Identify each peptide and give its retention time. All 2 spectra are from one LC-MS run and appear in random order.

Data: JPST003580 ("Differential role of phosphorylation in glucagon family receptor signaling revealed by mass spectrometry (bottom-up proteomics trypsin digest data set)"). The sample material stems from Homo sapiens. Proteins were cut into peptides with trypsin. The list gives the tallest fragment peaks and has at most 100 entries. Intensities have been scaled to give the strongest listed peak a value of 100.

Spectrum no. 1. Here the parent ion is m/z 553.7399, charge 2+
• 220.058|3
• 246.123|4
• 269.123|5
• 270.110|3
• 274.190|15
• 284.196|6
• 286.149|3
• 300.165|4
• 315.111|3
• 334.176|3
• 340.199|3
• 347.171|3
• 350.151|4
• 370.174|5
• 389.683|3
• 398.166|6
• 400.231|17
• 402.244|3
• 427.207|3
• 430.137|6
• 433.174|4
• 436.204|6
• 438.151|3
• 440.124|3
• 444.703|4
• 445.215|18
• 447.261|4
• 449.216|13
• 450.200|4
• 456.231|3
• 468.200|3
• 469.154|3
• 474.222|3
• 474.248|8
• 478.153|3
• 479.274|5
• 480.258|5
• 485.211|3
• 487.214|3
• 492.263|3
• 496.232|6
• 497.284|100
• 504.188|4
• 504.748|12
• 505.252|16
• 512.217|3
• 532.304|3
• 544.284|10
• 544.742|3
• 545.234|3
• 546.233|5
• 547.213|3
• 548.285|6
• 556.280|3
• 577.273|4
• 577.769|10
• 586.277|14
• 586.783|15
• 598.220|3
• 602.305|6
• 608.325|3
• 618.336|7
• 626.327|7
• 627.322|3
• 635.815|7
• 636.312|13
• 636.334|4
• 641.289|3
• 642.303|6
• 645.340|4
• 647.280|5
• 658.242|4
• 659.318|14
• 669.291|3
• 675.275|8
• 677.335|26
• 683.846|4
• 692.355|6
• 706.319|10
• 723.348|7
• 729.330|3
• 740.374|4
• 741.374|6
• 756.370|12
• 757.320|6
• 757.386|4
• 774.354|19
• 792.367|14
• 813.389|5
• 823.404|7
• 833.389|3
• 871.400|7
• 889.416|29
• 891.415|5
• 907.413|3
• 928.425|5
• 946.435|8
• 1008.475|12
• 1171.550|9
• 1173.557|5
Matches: {"C(cam)GPDGQW(diox)VR": 0.90}
Annotation: 270.110 -> internal GPD, 274.190 -> y2, 315.111 -> b3, 398.166 -> internal PDGQ, 430.137 -> b4, 436.204 -> y7-H2O^2+, 445.215 -> y7^2+, 469.154 -> b5-H2O, 474.248 -> y3-H2O, 492.263 -> y3, 544.742 -> p-H2O^2+, 545.234 -> p-NH3^2+, 602.305 -> y4-H2O, 677.335 -> y5, 774.354 -> y6-H2O, 792.367 -> y6, 871.400 -> y7-H2O, 889.416 -> y7, 928.425 -> y8-H2O, 946.435 -> y8
RT: 28.2 min

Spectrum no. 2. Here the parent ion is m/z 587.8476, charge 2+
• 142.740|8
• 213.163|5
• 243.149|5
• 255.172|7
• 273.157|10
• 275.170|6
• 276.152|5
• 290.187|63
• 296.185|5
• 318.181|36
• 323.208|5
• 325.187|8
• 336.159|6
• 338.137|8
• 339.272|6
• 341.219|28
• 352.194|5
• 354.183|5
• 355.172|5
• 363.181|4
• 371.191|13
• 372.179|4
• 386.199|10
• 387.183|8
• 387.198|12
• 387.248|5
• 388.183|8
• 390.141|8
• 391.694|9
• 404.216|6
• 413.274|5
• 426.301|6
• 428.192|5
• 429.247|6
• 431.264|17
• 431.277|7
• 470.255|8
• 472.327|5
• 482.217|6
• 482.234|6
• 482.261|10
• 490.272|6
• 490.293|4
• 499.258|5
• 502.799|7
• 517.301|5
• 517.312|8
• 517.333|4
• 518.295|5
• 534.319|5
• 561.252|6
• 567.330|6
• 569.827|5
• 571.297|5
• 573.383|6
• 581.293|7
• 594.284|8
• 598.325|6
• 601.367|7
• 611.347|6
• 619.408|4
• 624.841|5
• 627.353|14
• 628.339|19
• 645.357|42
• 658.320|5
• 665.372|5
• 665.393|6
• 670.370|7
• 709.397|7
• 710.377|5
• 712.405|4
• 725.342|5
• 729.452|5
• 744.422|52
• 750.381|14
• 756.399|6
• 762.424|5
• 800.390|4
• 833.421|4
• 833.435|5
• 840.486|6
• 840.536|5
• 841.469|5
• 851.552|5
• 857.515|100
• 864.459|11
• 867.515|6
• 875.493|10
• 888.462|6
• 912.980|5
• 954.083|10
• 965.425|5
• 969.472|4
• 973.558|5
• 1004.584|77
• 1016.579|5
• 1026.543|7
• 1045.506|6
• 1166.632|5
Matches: {"(cam)-LFLVQLQEK": 0.85, "something unlisted": 0.15}
Annotation: 276.152 -> y2, 290.187 -> a2, 318.181 -> b2, 341.219 -> internal LVQ, 371.191 -> internal LQE, 386.199 -> y3-H2O, 387.183 -> y3-NH3, 404.216 -> y3, 431.264 -> b3, 502.799 -> y8^2+, 517.301 -> y4, 627.353 -> y5-H2O, 628.339 -> y5-NH3, 645.357 -> y5, 744.422 -> y6, 840.486 -> y7-NH3, 857.515 -> y7, 1004.584 -> y8
RT: 53.1 min